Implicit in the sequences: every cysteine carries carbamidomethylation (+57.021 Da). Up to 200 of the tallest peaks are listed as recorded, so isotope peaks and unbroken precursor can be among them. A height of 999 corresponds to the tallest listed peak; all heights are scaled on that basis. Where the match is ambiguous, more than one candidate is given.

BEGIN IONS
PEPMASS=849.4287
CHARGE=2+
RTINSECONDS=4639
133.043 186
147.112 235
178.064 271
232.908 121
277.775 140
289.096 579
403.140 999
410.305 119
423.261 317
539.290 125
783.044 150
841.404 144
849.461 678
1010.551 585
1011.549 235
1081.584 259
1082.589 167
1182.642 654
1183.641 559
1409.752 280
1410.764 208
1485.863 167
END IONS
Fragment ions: {"147.112": "y1 +K", "423.261": "y3 +YL", "1010.551": "y9", "1081.584": "y10 +A", "1182.642": "y11 +T", "1409.752": "y13 +NI", "289.096": "b2 +CQ", "403.140": "b3 +N", "133.043": "a1", "1011.549": "y9 M+1", "1082.589": "y10 M+1", "1183.641": "y11 M+1", "1410.764": "y13 M+1"}
Candidates, best first:
1. CQNITAGTNTTLYLK, 99%
Modified residues: only the fixed ones; Formula: C72H120N20O25S; Calculated mass: 1696.8454 Da; Bond coverage: 7 of 14; Organism: Escherichia coli; Neutral mass: 1696.843 Da; Residues whose order the peaks leave open: C1-Q2, G7-L12, Y13-L14

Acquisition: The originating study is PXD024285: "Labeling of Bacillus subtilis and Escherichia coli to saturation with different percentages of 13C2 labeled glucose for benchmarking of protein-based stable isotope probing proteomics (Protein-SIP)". Species in the dataset: Escherichia coli and Bacillus subtilis subsp. subtilis 6051-HGW. Sample conditions: strain: K12; material: cells; medium: M9 minimal medium with glucose; treatment: glucose-2-13C labeling; dose: 0% 13C2 glucose (natural abundance). The proteins underwent trypsin digestion. How were the spectra acquired? On Q Exactive Plus, using HCD.